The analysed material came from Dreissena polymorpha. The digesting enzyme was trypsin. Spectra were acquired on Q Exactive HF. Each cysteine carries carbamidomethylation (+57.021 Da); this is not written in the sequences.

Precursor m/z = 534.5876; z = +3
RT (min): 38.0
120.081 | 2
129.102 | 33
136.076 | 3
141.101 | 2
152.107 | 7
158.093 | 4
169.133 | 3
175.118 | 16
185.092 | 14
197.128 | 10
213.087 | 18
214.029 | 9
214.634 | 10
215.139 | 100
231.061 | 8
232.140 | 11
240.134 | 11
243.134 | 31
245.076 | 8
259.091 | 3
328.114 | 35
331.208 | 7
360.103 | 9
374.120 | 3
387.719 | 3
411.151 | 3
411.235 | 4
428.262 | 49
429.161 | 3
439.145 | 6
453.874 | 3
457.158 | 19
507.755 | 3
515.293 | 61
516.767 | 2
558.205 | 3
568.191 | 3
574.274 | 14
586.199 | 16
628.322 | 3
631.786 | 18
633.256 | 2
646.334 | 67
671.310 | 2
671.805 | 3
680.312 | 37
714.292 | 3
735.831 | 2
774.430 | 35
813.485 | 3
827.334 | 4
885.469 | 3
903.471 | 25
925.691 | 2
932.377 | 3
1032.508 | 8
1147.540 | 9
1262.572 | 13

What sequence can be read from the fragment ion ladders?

Precursor neutral mass is 1600.741 Da (m/z 534.5876, charge state 3+).

Start at 19.018 (water plus a proton) and follow the y series from the C-terminus:
y1 175.118: +156.100 = R
y2 232.140: +57.022 = G
y3 331.208: +99.068 = V
y4 428.262: +97.054 = P
y5 515.293: +87.031 = S
y6 646.334: +131.041 = M
y7 774.430: +128.096 = K
y8 903.471: +129.041 = E
y9 1032.508: +129.037 = E
y10 1147.540: +115.032 = D
y11 1262.572: +115.032 = D
Remaining mass between the last y ion and MH+: 339.18 = a gap, not read here

The steps fix [gap 339.18]DDEEKMSPVGR, where a mass stands for residues that they leave open.

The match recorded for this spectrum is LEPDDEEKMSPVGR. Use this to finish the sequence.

339.18 Da is LEP, whose residues add up to 339.179.
Peptide mass: 1600.740 Da (calculated).

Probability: 0.99
Fragment annotation: 215.139 a2, 646.334 y6, 515.293 y5, 428.262 y4, 680.312 y12++, 774.430 y7, 328.114 int(PDD), 243.134 b2, 903.471 y8, 457.158 int(EPDD), 213.087 int(PD), 631.786 y11++, 586.199 int(PDDEE), 175.118 y1, 185.092 int(SP), 574.274 y10++, 1262.572 y11, 232.140 y2, 197.128 int(PV), 214.634 y4++, 1147.540 y10, 360.103 int(DDE), 231.061 int(DD), 1032.508 y9, 245.076 int(DE), 331.208 y3, 411.235 y4-NH3, 158.093 y1-NH3, 507.755 y9-H2O++, 374.120 int(DEE), 885.469 y8-H2O, 169.133 int(PV-CO), 628.322 y6-H2O, 259.091 int(EE), 387.719 y7++, 714.292 int(PDDEEK), 671.805 y12-NH3++, 735.831 y13-H2O++, 671.310 y12-H2O++